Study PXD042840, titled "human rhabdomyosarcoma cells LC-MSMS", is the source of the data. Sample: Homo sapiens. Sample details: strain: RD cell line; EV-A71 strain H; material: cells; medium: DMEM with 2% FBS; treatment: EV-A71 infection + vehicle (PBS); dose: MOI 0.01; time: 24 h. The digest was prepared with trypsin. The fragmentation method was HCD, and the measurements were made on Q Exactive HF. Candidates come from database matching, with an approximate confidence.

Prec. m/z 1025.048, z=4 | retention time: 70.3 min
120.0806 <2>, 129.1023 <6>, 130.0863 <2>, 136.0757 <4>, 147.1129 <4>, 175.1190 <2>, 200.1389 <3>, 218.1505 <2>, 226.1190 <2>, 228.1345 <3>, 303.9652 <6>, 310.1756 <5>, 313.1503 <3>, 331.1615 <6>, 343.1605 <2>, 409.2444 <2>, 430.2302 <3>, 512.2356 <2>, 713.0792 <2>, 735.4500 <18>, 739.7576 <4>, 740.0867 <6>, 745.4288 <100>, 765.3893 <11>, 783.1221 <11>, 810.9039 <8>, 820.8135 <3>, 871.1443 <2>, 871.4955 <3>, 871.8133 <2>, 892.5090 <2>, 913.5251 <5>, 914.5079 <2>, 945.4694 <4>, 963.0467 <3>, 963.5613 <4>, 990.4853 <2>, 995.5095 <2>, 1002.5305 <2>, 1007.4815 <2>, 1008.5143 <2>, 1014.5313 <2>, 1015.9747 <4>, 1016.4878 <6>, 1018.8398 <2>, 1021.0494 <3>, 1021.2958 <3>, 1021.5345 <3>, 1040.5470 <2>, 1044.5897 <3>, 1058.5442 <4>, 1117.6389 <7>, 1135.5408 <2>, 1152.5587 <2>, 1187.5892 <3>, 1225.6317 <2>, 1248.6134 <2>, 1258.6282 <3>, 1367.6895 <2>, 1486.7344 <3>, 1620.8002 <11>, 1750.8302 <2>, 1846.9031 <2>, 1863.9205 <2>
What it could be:
1. KDGNASGTTLLEALDC[Trioxidation]ILPPTRPTDKPLRLPLQDVYK, probability 40%
Peaks accounted for: 745.4288 = y19^3+, 735.4500 = y12^2+, 783.1221 = y20^3+, 1117.6389 = y19^2+, 129.1023 = y1-18, 310.1756 = y2, 147.1129 = y1, 136.0757 = imm(Y), 1058.5442 = b11, 945.4694 = b10, 1187.5892 = b12, 1486.7344 = b15, 1258.6282 = b13, 820.8135 = y21^3+, 1863.9205 = b18, 409.2444 = y3, 130.0863 = y1-17, 226.1190 = b2-18, 1750.8302 = b17, 713.0792 = y18^3+, 1248.6134 = b24-17^2+, 871.1443 = y22^3+, 1846.9031 = b18-17, 1040.5470 = b11-18, 343.1605 = internal QDV